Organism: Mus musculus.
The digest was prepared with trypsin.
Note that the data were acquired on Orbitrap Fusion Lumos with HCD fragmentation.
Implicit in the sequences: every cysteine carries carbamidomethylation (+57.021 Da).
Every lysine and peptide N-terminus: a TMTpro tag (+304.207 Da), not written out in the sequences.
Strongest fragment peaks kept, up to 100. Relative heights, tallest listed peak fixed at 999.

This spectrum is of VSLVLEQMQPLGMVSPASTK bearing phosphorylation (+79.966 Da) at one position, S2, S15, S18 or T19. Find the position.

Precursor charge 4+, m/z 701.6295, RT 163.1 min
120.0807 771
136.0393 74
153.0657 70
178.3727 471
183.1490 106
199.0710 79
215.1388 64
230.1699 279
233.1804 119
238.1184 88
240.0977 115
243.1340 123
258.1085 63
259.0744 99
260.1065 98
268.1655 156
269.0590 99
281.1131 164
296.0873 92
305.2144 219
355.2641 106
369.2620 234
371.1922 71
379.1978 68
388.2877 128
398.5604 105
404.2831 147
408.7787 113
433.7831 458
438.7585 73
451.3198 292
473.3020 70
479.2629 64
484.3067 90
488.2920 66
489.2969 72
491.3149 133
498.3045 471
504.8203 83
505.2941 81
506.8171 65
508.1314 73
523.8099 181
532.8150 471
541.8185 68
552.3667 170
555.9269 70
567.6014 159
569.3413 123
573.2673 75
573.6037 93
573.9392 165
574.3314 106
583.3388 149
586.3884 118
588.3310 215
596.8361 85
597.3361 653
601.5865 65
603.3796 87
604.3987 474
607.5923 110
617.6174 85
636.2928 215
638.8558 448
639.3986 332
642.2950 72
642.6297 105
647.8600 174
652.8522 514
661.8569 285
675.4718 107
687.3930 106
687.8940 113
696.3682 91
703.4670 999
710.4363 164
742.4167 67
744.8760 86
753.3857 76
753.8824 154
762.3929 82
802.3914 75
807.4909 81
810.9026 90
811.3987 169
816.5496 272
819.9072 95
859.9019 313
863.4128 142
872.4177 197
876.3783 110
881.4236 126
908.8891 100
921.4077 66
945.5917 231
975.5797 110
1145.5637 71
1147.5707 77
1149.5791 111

The peptide is VSLVLEQMQPLGMVS(+79.97)PASTK, with the modification on S15. y3 at 639.3986, y4 at 710.4363 and y5 at 807.4909 can be matched with the modification on S15, but not with it on S18. Agreement with y2 at 552.3667, y3 at 639.3986 and y4 at 710.4363 is found for S15 but not for T19. Agreement with b3 at 604.3987, b4 at 703.4670 and b5 at 816.5496 is found for S15 but not for S2.

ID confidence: high
Identified fragments: 451.32 (y1); 552.37 (y2); 639.40 (y3); 710.44 (y4); 807.49 (y5); 404.28 (b1); 491.31 (b2); 604.40 (b3); 703.47 (b4); 816.55 (b5); 945.59 (b6); 438.76 (y6-H3PO4++); 975.58 (y7-H3PO4); 488.29 (y7-H3PO4++); 687.39 (y11-H3PO4++); 473.30 (b2-H2O); 586.39 (b3-H2O); 675.47 (a4); 268.17 (internal-PLG); 371.19 (internal-LEQ); 305.21 (whole tag); 687.89 (y11-H3PO4++ iso1)